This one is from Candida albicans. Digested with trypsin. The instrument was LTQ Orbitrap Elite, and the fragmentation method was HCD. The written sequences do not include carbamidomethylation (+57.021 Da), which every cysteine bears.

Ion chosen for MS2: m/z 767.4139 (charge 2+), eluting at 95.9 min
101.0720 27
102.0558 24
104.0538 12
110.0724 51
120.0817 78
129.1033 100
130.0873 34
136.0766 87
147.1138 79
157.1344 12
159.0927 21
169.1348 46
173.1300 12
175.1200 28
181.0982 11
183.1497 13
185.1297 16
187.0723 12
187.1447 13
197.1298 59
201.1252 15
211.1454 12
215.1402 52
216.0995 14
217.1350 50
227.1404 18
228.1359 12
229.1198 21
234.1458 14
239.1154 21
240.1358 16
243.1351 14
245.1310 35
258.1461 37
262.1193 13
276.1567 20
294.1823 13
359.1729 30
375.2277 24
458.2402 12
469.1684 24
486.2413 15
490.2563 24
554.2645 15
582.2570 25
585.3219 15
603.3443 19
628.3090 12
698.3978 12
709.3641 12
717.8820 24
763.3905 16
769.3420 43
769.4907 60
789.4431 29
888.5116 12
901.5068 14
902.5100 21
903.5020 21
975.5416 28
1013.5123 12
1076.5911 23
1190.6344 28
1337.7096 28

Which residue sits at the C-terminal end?
K, that is, lysine.

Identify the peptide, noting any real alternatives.
VPFNTSVSVIDVEK
Probability: 99%

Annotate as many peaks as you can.
102.06 (imm(E)); 120.08 (imm(F)); 129.10 (y1-H2O); 130.09 (y1-NH3); 147.11 (y1); 169.13 (a2); 197.13 (b2); 258.15 (y2-H2O); 276.16 (y2); 359.17 (internal PFN); 375.23 (y3); 458.24 (b4); 490.26 (y4); 585.32 (y5-H2O); 603.34 (y5); 628.31 (b6-H2O); 709.36 (y13-NH3²⁺); 717.88 (y13²⁺); 789.44 (y7); 888.51 (y8); 975.54 (y9); 1076.59 (y10); 1190.63 (y11); 1337.71 (y12)

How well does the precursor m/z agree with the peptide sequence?
Against the calculated m/z of 767.4116, the error is +3.0 ppm.

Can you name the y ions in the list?
y1, y2, y3, y4, y5, y7, y8, y9, y10, y11, y12 and y13.

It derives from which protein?
Phosphoglycerate mutase (CAALFM_C100520WA, Q5ABB4), residues 181 to 194.

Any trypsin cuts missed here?
Missed sites: 0.